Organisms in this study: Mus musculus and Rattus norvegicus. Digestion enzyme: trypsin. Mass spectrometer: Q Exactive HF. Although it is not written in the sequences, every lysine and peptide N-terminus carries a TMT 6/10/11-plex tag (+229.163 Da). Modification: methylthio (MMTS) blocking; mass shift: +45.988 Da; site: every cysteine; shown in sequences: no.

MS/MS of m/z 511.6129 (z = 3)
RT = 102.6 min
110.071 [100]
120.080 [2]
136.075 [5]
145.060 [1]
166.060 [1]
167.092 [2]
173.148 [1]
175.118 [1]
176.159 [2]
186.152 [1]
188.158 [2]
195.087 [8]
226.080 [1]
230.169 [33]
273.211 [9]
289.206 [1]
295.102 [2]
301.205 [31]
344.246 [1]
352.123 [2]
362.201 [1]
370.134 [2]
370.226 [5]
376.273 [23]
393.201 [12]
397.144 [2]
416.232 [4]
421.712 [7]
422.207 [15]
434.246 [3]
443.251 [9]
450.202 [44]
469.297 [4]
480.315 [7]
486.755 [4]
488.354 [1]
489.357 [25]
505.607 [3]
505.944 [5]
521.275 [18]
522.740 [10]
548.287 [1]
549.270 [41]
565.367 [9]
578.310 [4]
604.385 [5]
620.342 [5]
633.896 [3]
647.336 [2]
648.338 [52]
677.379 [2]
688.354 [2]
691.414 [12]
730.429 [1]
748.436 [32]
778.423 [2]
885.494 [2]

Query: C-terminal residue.
K, lysine.

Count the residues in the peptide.
It contains 10 residues.

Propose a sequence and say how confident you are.
ACVVHGSDLK 0.99

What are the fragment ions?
{"110.07": "immonium H", "145.06": "GS internal", "167.09": "HG-CO internal", "195.09": "HG internal", "230.17": "tag ion", "273.21": "a1", "301.21": "b1", "376.27": "y1", "393.20": "b5++", "397.14": "HGSD internal", "421.71": "b6++", "422.21": "a2", "434.25": "y6-H2O++", "443.25": "y6++", "450.20": "b2", "489.36": "y2", "505.61": "p-H2O+++", "505.94": "p-H2O+++ iso1", "521.28": "a3", "522.74": "b8++", "549.27": "b3", "604.39": "y3", "620.34": "a4", "648.34": "b4", "691.41": "y4", "730.43": "y5-H2O", "748.44": "y5", "885.49": "y6"}

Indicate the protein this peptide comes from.
Sodium/potassium-transporting ATPase subunit alpha-1 (Atp1a1, Q8VDN2, Mus musculus), residues 662 to 671 (other genes whose proteins hold it: 3).

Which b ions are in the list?
b1, b2, b3, b4, b5, b6 and b8.

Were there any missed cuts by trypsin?
No, none.

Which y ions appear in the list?
y1, y2, y3, y4, y5 and y6.